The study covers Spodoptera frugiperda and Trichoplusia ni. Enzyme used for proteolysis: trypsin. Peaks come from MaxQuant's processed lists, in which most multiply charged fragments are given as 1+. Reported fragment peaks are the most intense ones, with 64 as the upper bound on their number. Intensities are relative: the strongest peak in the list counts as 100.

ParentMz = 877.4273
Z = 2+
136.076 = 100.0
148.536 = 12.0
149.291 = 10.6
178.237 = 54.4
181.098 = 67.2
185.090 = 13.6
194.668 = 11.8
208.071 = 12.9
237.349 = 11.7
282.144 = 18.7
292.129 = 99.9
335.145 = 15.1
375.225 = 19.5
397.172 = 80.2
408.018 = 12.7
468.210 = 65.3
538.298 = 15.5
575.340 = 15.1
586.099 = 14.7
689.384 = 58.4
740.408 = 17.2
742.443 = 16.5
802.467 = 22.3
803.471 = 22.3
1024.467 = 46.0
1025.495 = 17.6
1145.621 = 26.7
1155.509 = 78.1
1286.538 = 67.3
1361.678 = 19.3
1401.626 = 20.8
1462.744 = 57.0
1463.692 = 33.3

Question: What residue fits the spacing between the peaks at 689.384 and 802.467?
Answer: The gap equals 113.083 and corresponds to leucine or isoleucine (L/I), which has a residue mass of 113.084.

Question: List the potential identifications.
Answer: YQTTDDEVLNSIVEK (secure, 99%)

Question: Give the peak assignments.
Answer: 136.076 -> Y immonium, 292.129 -> b2, 375.225 -> y3, 575.340 -> y5, 689.384 -> y6, 802.467 -> y7, 803.471 -> y7 iso1, 1361.678 -> y12